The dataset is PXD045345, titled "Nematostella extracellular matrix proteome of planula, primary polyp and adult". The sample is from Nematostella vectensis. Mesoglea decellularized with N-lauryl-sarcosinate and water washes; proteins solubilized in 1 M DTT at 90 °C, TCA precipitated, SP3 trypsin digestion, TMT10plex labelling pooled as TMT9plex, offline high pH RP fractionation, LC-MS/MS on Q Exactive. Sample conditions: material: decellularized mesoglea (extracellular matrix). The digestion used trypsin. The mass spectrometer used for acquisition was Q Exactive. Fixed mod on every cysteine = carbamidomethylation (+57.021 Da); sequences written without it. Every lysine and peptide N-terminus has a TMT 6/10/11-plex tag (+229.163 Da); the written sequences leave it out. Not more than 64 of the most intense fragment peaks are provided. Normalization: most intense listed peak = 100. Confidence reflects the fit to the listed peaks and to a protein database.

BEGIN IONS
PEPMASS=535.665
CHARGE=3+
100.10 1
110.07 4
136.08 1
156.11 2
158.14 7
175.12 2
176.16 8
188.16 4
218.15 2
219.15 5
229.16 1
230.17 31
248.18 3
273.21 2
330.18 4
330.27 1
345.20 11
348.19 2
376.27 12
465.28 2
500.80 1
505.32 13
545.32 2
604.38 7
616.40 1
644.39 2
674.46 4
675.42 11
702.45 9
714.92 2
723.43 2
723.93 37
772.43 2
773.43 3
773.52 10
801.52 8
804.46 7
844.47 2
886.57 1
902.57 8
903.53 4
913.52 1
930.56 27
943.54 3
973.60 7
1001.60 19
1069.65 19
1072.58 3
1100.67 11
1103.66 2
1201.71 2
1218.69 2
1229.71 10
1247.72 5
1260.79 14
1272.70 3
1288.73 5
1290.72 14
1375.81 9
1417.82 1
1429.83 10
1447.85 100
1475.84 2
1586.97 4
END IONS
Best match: DKVEAVEK [very strong]
Elemental formula: C63[13C]12H128N13[15N]3O21 | Monoisotopic mass: 1603.9754 Da | Share of listed intensity explained: 44% | Cleavages seen: 7 of 7 | From protein: Glucosidase 2 subunit beta (NEMVEDRAFT_v1g245724, A7SJQ2) | Protein positions: 190-197 | Organism: Nematostella vectensis | Order not fixed by the main ion series: none
Explained peaks: cleaved tag at 230.17; b(1) at 345.20; y(1) at 376.27; y(2) at 505.32; y(3) at 604.38; a(2) at 674.46; y(4) at 675.42; b(2) at 702.45; a(3) at 773.52; b(3) at 801.52; y(5) at 804.46; a(4) at 902.57; y(6) at 903.53; b(4) at 930.56; a(5) at 973.60; b(5) at 1001.60; b(6) at 1100.67; a(7) at 1201.71; b(7) at 1229.71; y(7) at 1260.79